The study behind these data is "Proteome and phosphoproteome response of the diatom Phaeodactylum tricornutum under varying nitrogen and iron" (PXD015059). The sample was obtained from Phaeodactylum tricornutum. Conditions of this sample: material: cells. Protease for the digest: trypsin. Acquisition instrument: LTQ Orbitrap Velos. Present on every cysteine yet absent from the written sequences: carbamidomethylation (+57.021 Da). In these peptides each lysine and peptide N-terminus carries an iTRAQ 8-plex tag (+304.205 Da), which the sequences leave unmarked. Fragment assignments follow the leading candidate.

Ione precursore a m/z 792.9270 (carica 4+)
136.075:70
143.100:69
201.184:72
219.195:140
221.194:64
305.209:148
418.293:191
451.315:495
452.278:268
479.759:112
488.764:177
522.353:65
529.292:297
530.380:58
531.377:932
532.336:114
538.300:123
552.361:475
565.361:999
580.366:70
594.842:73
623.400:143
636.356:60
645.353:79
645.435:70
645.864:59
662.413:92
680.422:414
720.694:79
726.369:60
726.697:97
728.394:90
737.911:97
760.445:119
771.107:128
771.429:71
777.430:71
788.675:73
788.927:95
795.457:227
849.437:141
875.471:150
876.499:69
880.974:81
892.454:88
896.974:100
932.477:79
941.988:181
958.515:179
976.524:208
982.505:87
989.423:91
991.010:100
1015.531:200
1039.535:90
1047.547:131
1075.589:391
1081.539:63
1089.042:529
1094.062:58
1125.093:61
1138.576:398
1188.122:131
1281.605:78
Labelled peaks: 451.315 y1; 552.361 y2; 623.400 y3; 680.422 y4; 991.010 y16++; 1047.547 y17++; 532.336 b3; 760.445 b5; 875.471 b6; 976.524 b7; 1075.589 b8; 892.454 b15++; 941.988 b16++; 1015.531 b17++; 1089.042 b18++; 1138.576 b19++; 1188.122 b20++; 662.413 y4-H2O; 777.430 y5-NH3; 876.499 y6-NH3; 982.505 y16-NH3++; 958.515 b7-H2O; 788.675 precursor-NH3++++; 305.209 whole tag; 788.927 precursor-NH3++++ 13C
First choice: GGIIDDTVITNAGDHVFM(ox)VVNGATK (confident)
Modified residues: oxidation on M18
Calculated mass: 3167.6746 Da
Explained intensity: 47%
Bond coverage: 16 of 24
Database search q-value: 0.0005
Taxon: Phaeodactylum tricornutum
Precursor neutral mass: 3167.679 Da